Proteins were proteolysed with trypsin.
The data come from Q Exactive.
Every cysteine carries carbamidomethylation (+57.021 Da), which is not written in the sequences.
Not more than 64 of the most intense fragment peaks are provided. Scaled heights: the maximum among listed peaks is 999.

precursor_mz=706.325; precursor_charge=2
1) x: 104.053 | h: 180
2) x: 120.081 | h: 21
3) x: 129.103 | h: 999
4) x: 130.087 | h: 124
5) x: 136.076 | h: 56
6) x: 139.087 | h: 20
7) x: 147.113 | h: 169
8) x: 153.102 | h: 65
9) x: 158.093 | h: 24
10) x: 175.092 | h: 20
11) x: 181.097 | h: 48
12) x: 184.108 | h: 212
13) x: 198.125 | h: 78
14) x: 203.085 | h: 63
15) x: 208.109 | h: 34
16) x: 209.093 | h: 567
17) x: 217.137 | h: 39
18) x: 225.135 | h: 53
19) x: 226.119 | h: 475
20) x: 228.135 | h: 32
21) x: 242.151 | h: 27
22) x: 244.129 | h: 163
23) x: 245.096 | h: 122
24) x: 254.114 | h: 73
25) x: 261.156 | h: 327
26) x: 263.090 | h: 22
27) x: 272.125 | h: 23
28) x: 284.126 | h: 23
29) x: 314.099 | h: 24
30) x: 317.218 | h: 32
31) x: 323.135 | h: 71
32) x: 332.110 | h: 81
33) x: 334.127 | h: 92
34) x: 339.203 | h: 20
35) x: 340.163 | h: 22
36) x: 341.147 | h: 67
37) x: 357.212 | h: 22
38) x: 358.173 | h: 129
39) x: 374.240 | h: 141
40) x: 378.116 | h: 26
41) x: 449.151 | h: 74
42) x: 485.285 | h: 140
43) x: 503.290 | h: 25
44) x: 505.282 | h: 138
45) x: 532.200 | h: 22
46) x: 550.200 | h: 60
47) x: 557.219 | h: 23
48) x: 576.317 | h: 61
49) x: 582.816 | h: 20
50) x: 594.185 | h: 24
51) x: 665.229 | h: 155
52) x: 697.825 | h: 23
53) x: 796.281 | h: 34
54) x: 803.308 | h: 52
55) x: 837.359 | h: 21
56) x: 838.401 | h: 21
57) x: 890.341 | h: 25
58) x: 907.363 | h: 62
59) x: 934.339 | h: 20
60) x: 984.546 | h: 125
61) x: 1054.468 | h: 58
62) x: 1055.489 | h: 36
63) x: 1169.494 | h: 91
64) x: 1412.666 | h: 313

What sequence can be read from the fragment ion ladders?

For precursor m/z 706.325 and charge 2+: neutral mass 1410.635 Da.

y ions in order from the C-terminus, measured from water plus a proton (19.018):
y1 147.113: +128.095 = K
y2 261.156: +114.043 = N
y3 374.240: +113.084 = L/I
y4 505.282: +131.042 = M
y5 576.317: +71.035 = A
y7 838.401: +262.084 = maybe D + F, or M + M; order not shown
y9 1054.468: +216.067 = maybe D + T, or E + S; order not shown
y10 1169.494: +115.026 = D
Remainder from the last y ion to MH+: 242.15 = maybe K + N; order not shown

The b ladder begins at 1.007 (a proton) and is read from the N-terminus:
b 358.173: +357.166 = a gap, left open
b 907.363: +549.190 = a gap, left open

These singly charged ions give only part of the sequence: [gap 242.15]D[gap 216.067][gap 262.084]AMLNK. I and L are not distinguished.

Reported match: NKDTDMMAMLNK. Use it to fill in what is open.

- NK: calculated 242.138, observed 242.15
- TD: calculated 216.075, observed 216.067
- MM: calculated 262.081, observed 262.084
Whole peptide: calculated 1410.631 Da, measured 1410.635.

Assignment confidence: high, 99%
Peak annotations:
129.103  y1-H2O
226.119  b2-NH3
261.156  y2
104.053  M immonium
147.113  y1
244.129  y2-NH3
374.240  y3
505.282  y4
358.173  b3
130.087  y1-NH3
334.127  MMA internal
1169.494  y10
332.110  DTD internal
449.151  DMMA internal
341.147  b3-NH3
907.363  b8
576.317  y5
1054.468  y9
225.135  b2-H2O
378.116  DMM internal
890.341  b8-NH3
314.099  DTD-H2O internal
557.219  b5-NH3
340.163  b3-H2O
357.212  y3-NH3
838.401  y7